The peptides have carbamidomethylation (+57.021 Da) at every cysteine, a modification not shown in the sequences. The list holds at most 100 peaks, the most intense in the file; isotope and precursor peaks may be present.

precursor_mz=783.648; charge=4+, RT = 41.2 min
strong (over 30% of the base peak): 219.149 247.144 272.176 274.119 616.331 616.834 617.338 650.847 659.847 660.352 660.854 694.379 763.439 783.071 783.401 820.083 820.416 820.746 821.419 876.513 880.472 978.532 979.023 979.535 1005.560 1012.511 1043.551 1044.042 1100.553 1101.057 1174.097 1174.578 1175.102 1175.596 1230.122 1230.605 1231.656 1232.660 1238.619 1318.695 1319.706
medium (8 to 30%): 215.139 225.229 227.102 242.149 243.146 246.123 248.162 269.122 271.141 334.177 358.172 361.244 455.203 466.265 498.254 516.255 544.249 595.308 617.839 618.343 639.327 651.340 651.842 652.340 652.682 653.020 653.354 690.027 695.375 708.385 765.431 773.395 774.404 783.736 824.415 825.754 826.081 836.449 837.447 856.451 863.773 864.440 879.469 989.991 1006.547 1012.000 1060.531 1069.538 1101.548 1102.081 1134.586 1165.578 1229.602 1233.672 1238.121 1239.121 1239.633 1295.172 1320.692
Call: AAGASWIQFDEPTLVKDLESHQLEAFTK 99%
Modified residues: none; Chemical formula: C142H215N35O45; Monoisotopic mass: 3130.5611 Da; Explained intensity: 21%; Cleavages seen: 16 of 27; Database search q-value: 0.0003; Precursor neutral mass: 3130.563 Da; Order taken from the database: A1-A4, D10-E11, P12-T13, L14-V15, K16-D17, L18-E19, S20-H21, A25-F26, T27-K28
Ions assigned: a4 243.146, y2 248.162, b4 271.141, b5 358.172, y4 466.265, a6 516.255, b6 544.249, y5 595.308, b7-H2O 639.327, y11++ 651.842, y11++ isotope 652.340, y6 708.385, y13++ 773.395, y21+++ 825.754, y21+++ isotope 826.081, y7 836.449, y15++ 879.469, y17++ 978.532, y9 1060.531, y19++ 1100.553, y19++ isotope 1101.057, y20-NH3++ 1165.578, y20++ 1174.097, y21-NH3++ 1229.602, y21++ 1238.121, y21++ isotope 1238.619, y21++ 2nd isotope 1239.121, y21++ 3rd isotope 1239.633

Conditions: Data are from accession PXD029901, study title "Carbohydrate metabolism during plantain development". Organism(s): Musa AAB Group. Fruit pulp proteomes of two plantain banana cultivars were followed from bunch emergence to maturity to study starch and sugar synthesis and breakdown. Five plants per cultivar were sampled repeatedly, one fruit per plant, at successive weeks after bunch emergence (6 to 12 weeks analysed by proteomics), combined with metabolite quantification and flux modelling. Protein digestion was performed with trypsin. Instrument = Q Exactive.